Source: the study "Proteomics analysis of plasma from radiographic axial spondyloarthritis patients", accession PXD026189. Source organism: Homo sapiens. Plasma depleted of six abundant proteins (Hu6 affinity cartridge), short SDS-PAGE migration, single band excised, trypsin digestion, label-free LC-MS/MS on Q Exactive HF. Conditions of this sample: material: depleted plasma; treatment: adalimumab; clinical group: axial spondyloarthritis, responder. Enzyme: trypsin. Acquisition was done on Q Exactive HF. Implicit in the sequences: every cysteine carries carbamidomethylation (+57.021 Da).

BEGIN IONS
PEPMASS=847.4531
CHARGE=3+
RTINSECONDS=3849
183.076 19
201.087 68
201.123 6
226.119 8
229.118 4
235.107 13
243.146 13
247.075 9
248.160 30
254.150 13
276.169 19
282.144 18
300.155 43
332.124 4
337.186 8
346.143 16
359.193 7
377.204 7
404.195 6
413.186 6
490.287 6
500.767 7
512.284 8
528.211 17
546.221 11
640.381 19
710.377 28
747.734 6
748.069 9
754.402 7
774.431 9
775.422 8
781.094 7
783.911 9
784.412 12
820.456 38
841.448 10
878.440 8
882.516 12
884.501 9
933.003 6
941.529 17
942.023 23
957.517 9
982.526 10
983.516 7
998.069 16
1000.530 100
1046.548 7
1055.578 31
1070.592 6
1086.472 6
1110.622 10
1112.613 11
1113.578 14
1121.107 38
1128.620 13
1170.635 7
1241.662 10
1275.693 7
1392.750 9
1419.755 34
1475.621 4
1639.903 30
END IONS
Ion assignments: 248.16 y2 +TK, 377.20 y3 +E, 490.29 y4 +L, 774.43 y7 +NGL, 1000.53 y9 +PE, 500.77 y9++, 1128.62 y10 +K, 1275.69 y11 +F, 1639.90 y15, 820.46 y15++, 884.50 y16++ +K, 941.53 y17++ +N, 998.07 y18++ +I, 1055.58 y19++ +D, 1121.11 y20++ +M, 747.73 y20+++, 1170.64 y21++ +V, 201.09 b2 +EA, 300.16 b3 +V, 546.22 b5 +MD, 359.19 y3-H2O, 982.53 y9-H2O, 1110.62 y10-H2O, 933.00 y17-NH3++, 183.08 b2-H2O, 282.14 b3-H2O, 413.19 b4-H2O, 528.21 b5-H2O, 841.45 parent-H2O+++, 201.12 int DI-CO, 229.12 int DI, 243.15 int NK, 247.08 int MD, 276.17 int FK, 346.14 int VMD, 512.28 int PGPLF, 640.38 int PGPLFK, 748.07 y20+++ 13C, 942.02 y17++ 13C
Rank 1: EAVMDINKPGPLFKPENGLLETK
P(correct): 0.99
Theoretical neutral mass: 2539.3356 Da
Protein match: Vitamin K-dependent protein S (PROS1, P07225)
Protein positions: 402-424
Measured neutral mass: 2539.337 Da
Order taken from the database: E1-A2, P9-L12, P15-E16, N17-L19, T22-K23